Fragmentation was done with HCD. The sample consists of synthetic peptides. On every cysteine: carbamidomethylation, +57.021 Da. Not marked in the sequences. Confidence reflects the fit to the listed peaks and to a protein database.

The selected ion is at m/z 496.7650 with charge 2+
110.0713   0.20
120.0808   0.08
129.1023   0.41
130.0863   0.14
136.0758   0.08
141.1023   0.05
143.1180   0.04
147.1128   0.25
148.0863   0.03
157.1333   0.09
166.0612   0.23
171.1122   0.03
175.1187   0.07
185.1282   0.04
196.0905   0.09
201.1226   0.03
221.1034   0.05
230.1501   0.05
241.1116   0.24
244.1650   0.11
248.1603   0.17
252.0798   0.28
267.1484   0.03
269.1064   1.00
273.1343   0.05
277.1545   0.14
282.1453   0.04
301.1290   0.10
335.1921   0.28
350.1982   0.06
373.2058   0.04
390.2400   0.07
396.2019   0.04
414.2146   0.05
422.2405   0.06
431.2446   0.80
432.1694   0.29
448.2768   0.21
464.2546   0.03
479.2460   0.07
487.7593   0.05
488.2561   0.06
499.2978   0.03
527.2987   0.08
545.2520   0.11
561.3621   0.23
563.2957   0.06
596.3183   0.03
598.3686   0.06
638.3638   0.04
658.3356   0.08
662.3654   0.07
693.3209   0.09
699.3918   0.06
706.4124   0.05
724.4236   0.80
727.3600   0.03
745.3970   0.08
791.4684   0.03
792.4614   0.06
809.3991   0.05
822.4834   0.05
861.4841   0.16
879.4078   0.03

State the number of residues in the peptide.
The peptide has 8 residues.

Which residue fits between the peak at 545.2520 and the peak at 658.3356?
The two peaks differ by 113.0836; this matches leucine or isoleucine (L/I), residue mass 113.0841.

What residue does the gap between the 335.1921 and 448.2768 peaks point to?
The gap equals 113.0847 and corresponds to leucine or isoleucine (L/I), which has a residue mass of 113.0841.

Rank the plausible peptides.
1. MHYLLSTK: 99%

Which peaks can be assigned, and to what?
y1 (147.1128) | y2 (248.1603) | y3 (335.1921) | y4 (448.2768) | y5 (561.3621) | y6 (724.4236) | y7 (861.4841) | y7^2 (431.2446) | b2 (269.1064) | b3 (432.1694) | b4 (545.2520) | b5 (658.3356) | y1-H2O (129.1023) | y1-NH3 (130.0863) | y2-H2O (230.1501) | y6-H2O (706.4124) | y7-H2O^2 (422.2405) | b6-H2O (727.3600) | a2 (241.1116) | precursor-H2O^2 (487.7593) | precursor-NH3^2 (488.2561) | int LS (201.1226) | int HY-CO (273.1343) | int YL (277.1545) | int HY (301.1290) | int YLL (390.2400) | int HYL (414.2146) | int HYLL (527.2987) | H immonium (110.0713) | Y immonium (136.0758)